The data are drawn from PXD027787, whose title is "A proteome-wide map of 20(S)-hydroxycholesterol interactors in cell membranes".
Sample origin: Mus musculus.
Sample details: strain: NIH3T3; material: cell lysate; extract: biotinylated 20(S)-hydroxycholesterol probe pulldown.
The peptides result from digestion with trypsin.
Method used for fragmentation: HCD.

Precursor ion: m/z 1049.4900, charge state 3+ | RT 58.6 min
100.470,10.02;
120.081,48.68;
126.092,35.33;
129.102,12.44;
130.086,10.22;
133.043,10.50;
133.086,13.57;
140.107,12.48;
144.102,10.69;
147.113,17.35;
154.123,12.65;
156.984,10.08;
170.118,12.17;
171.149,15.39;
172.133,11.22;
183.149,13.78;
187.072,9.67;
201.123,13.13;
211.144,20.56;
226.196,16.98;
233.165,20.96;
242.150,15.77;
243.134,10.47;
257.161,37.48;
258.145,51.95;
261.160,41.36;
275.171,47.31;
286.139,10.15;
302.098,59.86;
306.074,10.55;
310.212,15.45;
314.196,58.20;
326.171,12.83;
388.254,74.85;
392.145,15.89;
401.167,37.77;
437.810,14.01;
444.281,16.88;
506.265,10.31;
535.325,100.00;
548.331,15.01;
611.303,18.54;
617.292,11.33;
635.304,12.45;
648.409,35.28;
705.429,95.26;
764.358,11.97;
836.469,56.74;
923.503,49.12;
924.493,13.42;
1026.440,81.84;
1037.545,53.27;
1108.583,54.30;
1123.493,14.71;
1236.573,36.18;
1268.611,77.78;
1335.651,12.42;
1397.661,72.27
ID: LFSASEFEDPIVGEDIEC[Carbamidomethyl]ANSMGLFLQK
Certainty: 99%
Other contenders: none close
Calculated mass: 3145.4624 Da
Mass error: -4.5 ppm
Backbone bonds with an ion: 19 of 27
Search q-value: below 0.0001
Observed mass: 3145.448 Da
Peak assignments: {"immonium F": 120.081, "y1-H2O+": 129.102, "y1-NH3+": 130.086, "immonium C(cam)": 133.043, "y1+": 147.113, "internal-PI-CO": 183.149, "internal-GE": 187.072, "internal-PI": 211.144, "a2+": 233.165, "internal-LQ": 242.150, "internal-IE": 243.134, "y2-H2O+": 257.161, "y2-NH3+": 258.145, "b2+": 261.160, "y2+": 275.171, "internal-VGE": 286.139, "internal-GED": 302.098, "internal-PIV": 310.212, "internal-DPI": 326.171, "y3+": 388.254, "internal-FED": 392.145, "internal-VGED": 401.167, "b5+": 506.265, "y4+": 535.325, "internal-PIVGED": 611.303, "b6-H2O+": 617.292, "b6+": 635.304, "y5+": 648.409, "y6+": 705.429, "b7-H2O+": 764.358, "y7+": 836.469, "y8+": 923.503, "b9+": 1026.440, "y9+": 1037.545, "y10+": 1108.583, "b10+": 1123.493, "b11+": 1236.573, "y11+": 1268.611, "b12+": 1335.651, "y12+": 1397.661}